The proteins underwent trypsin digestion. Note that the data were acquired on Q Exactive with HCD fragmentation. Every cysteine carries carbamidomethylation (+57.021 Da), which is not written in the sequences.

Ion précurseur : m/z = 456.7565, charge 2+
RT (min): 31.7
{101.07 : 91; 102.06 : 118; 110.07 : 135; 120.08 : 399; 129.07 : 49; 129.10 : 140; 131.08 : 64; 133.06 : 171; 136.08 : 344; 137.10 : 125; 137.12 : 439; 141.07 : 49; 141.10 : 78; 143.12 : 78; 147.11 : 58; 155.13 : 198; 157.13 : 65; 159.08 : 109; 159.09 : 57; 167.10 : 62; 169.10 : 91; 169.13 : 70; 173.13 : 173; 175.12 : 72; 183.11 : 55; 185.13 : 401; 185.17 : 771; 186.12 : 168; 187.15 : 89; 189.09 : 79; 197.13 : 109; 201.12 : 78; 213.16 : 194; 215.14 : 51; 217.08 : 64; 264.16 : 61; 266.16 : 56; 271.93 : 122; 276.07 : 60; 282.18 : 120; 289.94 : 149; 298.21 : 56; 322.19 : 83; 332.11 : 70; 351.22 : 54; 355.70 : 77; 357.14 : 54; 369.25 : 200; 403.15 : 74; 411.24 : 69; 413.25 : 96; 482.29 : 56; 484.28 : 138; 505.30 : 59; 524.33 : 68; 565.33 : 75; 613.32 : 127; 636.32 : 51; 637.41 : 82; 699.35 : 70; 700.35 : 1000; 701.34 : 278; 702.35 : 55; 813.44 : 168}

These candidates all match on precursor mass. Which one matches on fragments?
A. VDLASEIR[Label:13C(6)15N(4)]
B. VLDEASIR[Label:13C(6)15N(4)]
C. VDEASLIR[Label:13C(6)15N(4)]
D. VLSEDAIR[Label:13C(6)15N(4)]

Option D, VLSEDAIR[Label:13C(6)15N(4)]. How many b and y ions match? 3 for A, 5 for B, 3 for C and 8 for D.

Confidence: 0.99
Peak assignments: 102.06 -> imm(E); 185.13 -> y1+; 185.17 -> a2+; 213.16 -> b2+; 282.18 -> b3-H2O+; 298.21 -> y2+; 332.11 -> internal SED; 369.25 -> y3+; 403.15 -> internal SEDA; 484.28 -> y4+; 613.32 -> y5+; 700.35 -> y6+; 813.44 -> y7+